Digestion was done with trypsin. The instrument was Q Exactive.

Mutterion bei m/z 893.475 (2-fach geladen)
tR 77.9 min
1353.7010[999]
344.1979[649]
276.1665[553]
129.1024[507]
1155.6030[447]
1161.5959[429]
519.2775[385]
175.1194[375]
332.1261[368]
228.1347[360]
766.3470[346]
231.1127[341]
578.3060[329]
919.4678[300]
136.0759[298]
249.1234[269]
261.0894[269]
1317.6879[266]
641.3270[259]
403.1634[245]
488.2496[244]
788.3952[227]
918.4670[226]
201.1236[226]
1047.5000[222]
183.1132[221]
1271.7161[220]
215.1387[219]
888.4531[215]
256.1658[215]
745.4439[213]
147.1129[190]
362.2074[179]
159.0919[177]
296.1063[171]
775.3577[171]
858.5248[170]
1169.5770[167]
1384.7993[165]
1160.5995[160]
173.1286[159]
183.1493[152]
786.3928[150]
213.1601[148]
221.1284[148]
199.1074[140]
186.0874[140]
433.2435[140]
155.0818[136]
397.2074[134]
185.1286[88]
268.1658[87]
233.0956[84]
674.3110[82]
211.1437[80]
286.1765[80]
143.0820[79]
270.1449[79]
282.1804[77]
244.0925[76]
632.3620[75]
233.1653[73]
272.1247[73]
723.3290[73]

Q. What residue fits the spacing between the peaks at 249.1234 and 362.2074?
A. Here the gap is 113.0840, a match for leucine or isoleucine (L/I) with its residue mass of 113.0841.

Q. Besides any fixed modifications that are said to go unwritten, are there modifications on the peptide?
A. None to report.

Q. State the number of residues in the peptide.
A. 17 amino acid residues.

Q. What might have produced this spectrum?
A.
1) FTLAPTPGILTGEPDTR (confidence 99%)

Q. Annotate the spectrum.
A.
1353.70	y13
344.20	b3-H2O
276.17	y2
1155.60	y11
175.12	y1
231.11	b2-H2O
578.31	y11++
249.12	b2
488.25	y4
362.21	b3
775.36	y7
221.13	a2
433.24	b4
268.17	PGI internal
674.31	y6
286.18	TLA internal
270.14	APT internal
282.18	LAP internal
Probable co-eluting peptide: AALPGSNEC[+57.0215]VFPFSYK (2+), giving b2 143.08, y1 147.11, b3 256.17, y3 397.21, y5 641.33, y6 788.40, y8 1047.50